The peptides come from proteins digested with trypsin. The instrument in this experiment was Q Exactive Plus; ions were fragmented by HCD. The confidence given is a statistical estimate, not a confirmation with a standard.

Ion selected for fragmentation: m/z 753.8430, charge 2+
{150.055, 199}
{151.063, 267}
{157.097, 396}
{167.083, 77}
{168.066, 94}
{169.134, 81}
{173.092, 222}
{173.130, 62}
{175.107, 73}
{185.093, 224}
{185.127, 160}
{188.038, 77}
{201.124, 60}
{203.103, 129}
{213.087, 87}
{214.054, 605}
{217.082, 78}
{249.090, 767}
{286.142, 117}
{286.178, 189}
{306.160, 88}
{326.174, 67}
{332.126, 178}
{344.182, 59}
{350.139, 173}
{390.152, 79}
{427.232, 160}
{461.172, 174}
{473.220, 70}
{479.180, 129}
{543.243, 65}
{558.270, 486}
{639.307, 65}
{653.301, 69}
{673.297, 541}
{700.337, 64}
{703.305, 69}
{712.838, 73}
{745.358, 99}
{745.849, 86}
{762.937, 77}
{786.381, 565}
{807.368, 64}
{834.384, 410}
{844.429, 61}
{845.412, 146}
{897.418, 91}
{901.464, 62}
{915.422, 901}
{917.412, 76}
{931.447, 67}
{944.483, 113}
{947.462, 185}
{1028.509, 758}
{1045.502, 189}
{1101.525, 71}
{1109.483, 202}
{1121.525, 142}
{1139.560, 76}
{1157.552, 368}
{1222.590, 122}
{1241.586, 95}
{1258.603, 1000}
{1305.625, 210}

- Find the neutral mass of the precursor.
  1505.671 Da, which is the difference m/z − 1.00728 multiplied by 2.

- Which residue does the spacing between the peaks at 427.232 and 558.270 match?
  The interval measures 131.038 and matches methionine (M), residue mass 131.040.

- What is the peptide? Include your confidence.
  TM(+15.99)TELEIDMNQR(+10.01) 99%

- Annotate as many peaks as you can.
  185.093: b2-CH4SO
185.127: y1
249.090: b2
286.142: b3-CH4SO
326.174: int(TEL-H2O)
332.126: b3-H2O
344.182: int(TEL)
350.139: b3
427.232: y3
461.172: b4-H2O
479.180: b4
558.270: y4
673.297: y5
786.381: y6
897.418: y7-H2O
915.422: y7
1028.509: y8
1157.552: y9
1258.603: y10

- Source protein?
  Ubiquitin carboxyl-terminal hydrolase 5 (USP5, P45974), residues 292 to 303.

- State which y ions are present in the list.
  y1, y3, y4, y5, y6, y7, y8, y9 and y10.

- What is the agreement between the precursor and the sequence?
  The expected m/z is 753.8438, making the error -1.0 ppm.

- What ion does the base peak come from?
  m/z 1258.603 is due to y10, that is, the last 10 residues (TELEIDMNQR), charge 1+.